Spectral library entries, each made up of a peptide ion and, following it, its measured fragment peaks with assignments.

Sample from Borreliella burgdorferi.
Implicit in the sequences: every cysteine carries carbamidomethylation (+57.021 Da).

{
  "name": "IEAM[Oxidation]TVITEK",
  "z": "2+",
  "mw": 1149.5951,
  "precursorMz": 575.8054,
  "moz": [84.045, 84.081, 86.097, 101.071, 102.055, 110.071, 129.102, 130.086, 136.076, 141.102, 147.113, 170.093, 173.129, 175.119, 181.061, 186.124, 198.088, 201.124, 215.139, 229.119, 234.145, 240.135, 243.135, 253.094, 258.145, 262.086, 276.156, 345.178, 377.204, 389.241, 410.702, 424.699, 488.918, 490.288, 504.269, 509.243, 519.924, 523.241, 538.756, 541.245, 547.310, 555.240, 617.352, 628.783, 637.294, 660.782, 664.343, 669.295, 676.352, 690.405, 711.334, 732.872, 750.377, 817.435, 844.479, 848.390, 851.428, 908.478, 939.445, 964.512, 973.522, 1037.521, 1053.498, 1076.502],
  "I": [13, 55, 59, 7, 21, 29, 100, 45, 7, 16, 53, 17, 23, 7, 26, 18, 10, 16, 36, 17, 15, 15, 25, 13, 25, 10, 16, 8, 17, 16, 13, 8, 12, 13, 7, 7, 7, 7, 20, 10, 8, 8, 13, 9, 14, 7, 8, 15, 7, 14, 10, 10, 9, 8, 23, 8, 47, 22, 8, 19, 12, 10, 19, 14],
  "ion": ["Imm-E-H2O", "Imm-K-NH3", "Imm-L/I", "", "Imm-E", "", "y_1-H2O", "y_1-NH3", "", "", "y_1", "", "", "", "", "", "", "", "a_2", "", "", "", "b_2", "", "y_2-H2O", "", "y_2", "", "y_3", "", "", "", "", "y_4", "", "", "", "", "", "", "", "", "", "", "", "", "", "", "", "y_6", "", "", "", "", "y_8-CH4SO", "", "", "y_8", "", "", "y_9-CH4SO", "y_9", "", ""]
}
Certainty: 99%